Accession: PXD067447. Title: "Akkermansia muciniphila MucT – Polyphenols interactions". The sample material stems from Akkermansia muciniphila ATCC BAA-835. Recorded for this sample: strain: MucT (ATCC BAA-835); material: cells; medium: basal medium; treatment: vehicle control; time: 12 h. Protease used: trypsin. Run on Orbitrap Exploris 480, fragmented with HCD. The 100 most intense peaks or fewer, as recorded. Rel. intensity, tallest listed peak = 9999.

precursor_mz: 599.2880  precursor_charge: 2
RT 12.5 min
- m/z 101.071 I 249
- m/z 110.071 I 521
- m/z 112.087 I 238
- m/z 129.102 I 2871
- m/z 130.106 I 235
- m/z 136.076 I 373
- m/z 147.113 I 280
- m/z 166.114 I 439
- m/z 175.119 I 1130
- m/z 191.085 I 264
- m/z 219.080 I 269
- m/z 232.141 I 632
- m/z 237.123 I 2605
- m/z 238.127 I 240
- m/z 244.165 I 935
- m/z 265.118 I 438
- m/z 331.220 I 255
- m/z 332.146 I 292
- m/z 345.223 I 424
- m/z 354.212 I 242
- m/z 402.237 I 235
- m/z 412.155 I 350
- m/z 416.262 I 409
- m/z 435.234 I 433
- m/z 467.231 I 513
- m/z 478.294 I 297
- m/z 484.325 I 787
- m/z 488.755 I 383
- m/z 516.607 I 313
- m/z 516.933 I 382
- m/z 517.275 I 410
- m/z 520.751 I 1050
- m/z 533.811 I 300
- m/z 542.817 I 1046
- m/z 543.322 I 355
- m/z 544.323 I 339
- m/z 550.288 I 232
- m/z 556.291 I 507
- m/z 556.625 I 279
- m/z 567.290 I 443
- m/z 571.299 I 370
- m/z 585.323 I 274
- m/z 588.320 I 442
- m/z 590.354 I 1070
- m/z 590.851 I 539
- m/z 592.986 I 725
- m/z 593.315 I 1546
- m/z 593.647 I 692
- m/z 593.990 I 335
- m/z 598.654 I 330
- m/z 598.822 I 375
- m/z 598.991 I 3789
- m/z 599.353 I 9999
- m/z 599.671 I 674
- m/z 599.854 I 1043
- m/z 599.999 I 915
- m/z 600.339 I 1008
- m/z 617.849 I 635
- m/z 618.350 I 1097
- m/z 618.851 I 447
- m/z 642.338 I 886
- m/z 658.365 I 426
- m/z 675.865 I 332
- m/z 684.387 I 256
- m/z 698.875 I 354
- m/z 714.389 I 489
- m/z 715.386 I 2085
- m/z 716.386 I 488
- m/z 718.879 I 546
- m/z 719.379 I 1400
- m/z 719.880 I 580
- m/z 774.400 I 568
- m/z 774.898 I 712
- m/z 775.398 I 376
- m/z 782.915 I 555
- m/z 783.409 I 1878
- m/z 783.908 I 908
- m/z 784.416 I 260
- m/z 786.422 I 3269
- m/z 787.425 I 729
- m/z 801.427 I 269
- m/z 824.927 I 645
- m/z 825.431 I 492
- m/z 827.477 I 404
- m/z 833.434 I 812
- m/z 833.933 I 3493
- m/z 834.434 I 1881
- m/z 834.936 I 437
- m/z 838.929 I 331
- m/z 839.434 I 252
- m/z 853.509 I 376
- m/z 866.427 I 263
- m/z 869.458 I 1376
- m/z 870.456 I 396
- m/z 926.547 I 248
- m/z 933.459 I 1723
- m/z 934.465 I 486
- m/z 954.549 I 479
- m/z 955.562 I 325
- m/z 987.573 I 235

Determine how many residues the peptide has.
11 residues in total.

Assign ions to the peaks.
y1 = 175.119, y2 = 232.141, y3 = 345.223, y4 = 416.262, y6 = 658.365, y7 = 715.386, y8 = 786.422, y9 = 933.459, y9++ = 467.231, b2 = 265.118, b3 = 412.155, y9-CH4SO = 869.458, y9-CH4SO++ = 435.234, a2 = 237.123, parent-CH4SO++ = 567.290, imm. Q = 101.071, imm. R-NH3 = 112.087, imm. Y = 136.076, a2 M+1 = 238.127, y7 M+1 = 716.386, y8 M+1 = 787.425, y9-CH4SO M+1 = 870.456, y9 M+1 = 934.465

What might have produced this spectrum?
TYM[+15.9949]AGNQALGR [0.99]

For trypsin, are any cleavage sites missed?
No, none.

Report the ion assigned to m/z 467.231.
mz=467.231; ion=y9++; description=the last 9 residues (MAGNQALGR), charge 2+